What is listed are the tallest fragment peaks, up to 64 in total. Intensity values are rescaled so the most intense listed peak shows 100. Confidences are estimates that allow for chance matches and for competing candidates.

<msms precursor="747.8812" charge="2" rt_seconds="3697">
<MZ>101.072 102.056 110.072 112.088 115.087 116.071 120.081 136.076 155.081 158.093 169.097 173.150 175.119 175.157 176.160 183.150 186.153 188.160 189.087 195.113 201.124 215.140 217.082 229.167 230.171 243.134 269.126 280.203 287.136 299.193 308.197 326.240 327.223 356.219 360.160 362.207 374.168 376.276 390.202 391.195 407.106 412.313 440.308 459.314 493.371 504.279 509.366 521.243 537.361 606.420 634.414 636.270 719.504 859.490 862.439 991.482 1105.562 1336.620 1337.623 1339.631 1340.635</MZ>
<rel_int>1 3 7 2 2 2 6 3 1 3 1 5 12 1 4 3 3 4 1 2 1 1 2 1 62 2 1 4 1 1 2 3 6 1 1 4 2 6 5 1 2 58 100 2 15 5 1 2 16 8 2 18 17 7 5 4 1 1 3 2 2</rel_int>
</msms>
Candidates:
#1 (+229.16)-C(+57.02)MDILELSER, 0.99
Mods: a TMT 6/10/11-plex tag on the N-terminus and carbamidomethylation on C1 | Formula: C59[13C]4H108N15[15N]O21S2 | Calculated mass: 1493.7421 Da | Precursor mass error: +3.8 ppm | Cleavages seen: 7 of 9 | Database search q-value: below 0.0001 | Protein match: Ryanodine receptor 1 (Ryr1, E9PZQ0)
Peaks accounted for: y1 175.119; y3 391.195; y4 504.279; y7 859.490; y9 1105.562; b1 390.202; b2 521.243; b3 636.270; b5 862.439; b6 991.482; y1-NH3 158.093; y2-NH3 287.136; y3-NH3 374.168; a1 362.207; E immonium 102.056; R-NH3 immonium 112.088; tag ion 230.171

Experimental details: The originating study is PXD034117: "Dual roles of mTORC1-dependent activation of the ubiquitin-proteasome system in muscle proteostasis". Sample species: Mus musculus. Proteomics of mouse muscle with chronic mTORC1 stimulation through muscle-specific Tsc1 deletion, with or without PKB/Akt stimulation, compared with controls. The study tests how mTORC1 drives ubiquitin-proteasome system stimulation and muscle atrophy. Experimental condition: material: skeletal muscle. The protease here was trypsin. The experiment used Q Exactive HF as its mass spectrometer.